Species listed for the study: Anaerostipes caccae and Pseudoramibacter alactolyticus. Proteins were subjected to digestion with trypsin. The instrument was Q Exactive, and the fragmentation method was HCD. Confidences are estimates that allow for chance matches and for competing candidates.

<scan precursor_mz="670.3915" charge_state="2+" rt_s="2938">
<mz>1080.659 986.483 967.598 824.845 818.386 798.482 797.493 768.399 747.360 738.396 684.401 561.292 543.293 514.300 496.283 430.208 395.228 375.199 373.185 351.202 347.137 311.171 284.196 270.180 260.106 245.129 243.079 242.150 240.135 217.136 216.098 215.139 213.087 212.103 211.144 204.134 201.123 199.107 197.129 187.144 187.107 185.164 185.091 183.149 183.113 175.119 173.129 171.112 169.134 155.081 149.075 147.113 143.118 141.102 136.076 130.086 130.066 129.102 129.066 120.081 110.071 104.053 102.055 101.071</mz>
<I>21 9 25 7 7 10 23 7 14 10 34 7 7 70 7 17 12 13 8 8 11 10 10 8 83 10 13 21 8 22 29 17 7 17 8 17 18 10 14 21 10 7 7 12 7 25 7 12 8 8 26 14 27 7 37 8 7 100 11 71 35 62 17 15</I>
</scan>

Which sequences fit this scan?
MQIGIIGLPNVGK
Confidence in the match: confident, 99%

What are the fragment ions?
101.071 is immonium Q; 104.053 is immonium M; 129.102 is y1-H2O; 130.086 is y1-NH3; 147.113 is y1; 187.107 is y2-NH3; 204.134 is y2; 243.079 is b2-NH3; 260.106 is b2; 284.196 is internal-IGI; 311.171 is internal-PNV; 373.185 is b3; 430.208 is b4; 514.300 is y5; 543.293 is b5; 684.401 is y7; 797.493 is y8; 967.598 is y10; 1080.659 is y11

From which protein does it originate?
Ribosome-binding ATPase YchF (ychF, E6MF12, Pseudoramibacter alactolyticus), residues 1 to 13.

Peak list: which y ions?
y1, y2, y5, y7, y8, y10 and y11.